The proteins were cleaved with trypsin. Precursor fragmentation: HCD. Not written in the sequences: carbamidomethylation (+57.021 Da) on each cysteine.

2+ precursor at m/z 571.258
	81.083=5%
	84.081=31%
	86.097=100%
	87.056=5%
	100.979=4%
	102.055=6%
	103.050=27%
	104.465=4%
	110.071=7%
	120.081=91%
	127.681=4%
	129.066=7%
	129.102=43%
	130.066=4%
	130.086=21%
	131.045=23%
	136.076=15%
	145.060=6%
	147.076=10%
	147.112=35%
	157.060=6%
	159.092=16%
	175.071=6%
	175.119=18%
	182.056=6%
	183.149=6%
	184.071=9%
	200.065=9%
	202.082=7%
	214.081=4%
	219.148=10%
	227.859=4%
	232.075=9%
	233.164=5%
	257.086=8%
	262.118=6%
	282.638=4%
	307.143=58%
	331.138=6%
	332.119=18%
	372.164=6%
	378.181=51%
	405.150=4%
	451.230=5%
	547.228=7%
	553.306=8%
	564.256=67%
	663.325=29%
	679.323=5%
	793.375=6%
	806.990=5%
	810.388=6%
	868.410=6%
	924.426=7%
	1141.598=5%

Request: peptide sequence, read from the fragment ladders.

The precursor is at m/z 571.258, its charge is 2+, and its neutral mass is 1140.501 Da.

y fragments, read from the C-terminus, starting with one water and one proton (19.018):
y1 147.112: +128.094 = K
y2 307.143: +160.031 = C(+57.02)
y3 378.181: +71.038 = A
y4 564.256: +186.075 = W
y5 663.325: +99.069 = V
y6 810.388: +147.063 = F
y(n) 924.426: +114.038 = a mass that would fit N, or G + G
End of the y ladder to MH+: 217.08 = a gap, left open

b-ion series, N-terminus onward, starting at 1.007 (a proton):
b1 131.045: +130.038 = S with the terminal +43.01
b(n) 332.119: +201.074 = a gap, perhaps N + S

b 131.045 plus y 924.426 differs from the neutral mass plus two protons by 87.05 = S

The steps fix (+43.01)-SS<114.038>FVWACK, where a mass stands for residues that they leave open.

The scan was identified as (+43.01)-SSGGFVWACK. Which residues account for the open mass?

Gap 114.038 -> GG (114.043)
The peptide's calculated mass is 1140.502 Da.

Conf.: 0.99
Annotated peaks: 147.112 = y1 | 307.143 = y2 | 378.181 = y3 | 564.256 = y4 | 663.325 = y5 | 810.388 = y6 | 924.426 = y8 | 131.045 = b1 | 332.119 = b4 | 129.102 = y1-H2O | 130.086 = y1-NH3 | 547.228 = y4-NH3 | 793.375 = y6-NH3 | 200.065 = b2-H2O | 257.086 = b3-H2O | 103.050 = a1 | 145.060 = internal SG | 184.071 = internal SGG-H2O | 202.082 = internal SGG | 232.075 = internal AC | 262.118 = internal GGF | 84.081 = imm K-NH3 | 120.081 = imm F | 159.092 = imm W